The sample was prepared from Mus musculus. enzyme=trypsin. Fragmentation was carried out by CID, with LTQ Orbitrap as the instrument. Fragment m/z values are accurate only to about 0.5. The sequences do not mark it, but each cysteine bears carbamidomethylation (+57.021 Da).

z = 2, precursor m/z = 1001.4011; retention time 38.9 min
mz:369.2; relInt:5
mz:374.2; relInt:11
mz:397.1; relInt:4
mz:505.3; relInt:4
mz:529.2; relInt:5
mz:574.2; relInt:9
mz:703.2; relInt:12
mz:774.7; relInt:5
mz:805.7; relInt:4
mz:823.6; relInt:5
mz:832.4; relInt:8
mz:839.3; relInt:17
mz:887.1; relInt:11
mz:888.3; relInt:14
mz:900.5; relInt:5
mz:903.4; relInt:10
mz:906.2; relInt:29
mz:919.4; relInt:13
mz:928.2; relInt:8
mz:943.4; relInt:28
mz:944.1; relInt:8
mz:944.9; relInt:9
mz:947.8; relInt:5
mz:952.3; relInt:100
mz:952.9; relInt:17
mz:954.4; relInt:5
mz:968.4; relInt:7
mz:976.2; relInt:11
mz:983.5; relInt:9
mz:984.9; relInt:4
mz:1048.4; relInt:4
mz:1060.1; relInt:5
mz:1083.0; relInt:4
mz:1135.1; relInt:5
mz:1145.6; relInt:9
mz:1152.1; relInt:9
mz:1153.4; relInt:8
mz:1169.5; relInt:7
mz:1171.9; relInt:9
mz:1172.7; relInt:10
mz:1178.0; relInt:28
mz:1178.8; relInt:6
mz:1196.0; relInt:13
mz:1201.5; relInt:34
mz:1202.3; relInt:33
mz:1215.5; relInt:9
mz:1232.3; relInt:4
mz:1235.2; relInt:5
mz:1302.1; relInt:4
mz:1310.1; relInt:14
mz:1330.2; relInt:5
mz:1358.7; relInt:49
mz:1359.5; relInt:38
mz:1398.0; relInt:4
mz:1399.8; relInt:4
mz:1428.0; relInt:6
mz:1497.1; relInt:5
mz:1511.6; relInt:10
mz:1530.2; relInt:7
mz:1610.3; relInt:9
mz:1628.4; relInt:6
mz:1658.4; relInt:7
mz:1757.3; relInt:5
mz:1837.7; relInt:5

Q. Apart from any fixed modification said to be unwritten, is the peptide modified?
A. Yes. On the peptide: phosphorylation on S5 and phosphorylation on S7.

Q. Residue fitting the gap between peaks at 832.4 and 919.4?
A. Difference 87.0, in line with serine (S) (residue mass 87.0).

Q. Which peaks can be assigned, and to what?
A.
374.2	y3+ +QVK
703.2	y6+ +ETV
832.4	y7+ +E
919.4	y8+ +S
1048.4	y9+ +E
1215.5	y10+ +S[Phospho]
888.3	y14++
944.9	y15++ +I
505.3	b4+
954.4	b7+ +S[Phospho]DS[Phospho]
1628.4	b13+
1399.8	y12-H3PO4+
839.3	y14-H3PO4++
1201.5	b10-H3PO4+
1511.6	b12-H2O+
1658.4	b14-H3PO4+
1837.7	b15-H2O+
574.2	y5+ or b5-H3PO4+
952.3	prec-H3PO4++

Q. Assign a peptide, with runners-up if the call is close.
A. {"IIYDS[Phospho]DS[Phospho]ESEETVQVK": "95%"}

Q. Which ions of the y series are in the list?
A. y3, y6, y7, y8, y9, y10, y14 and y15.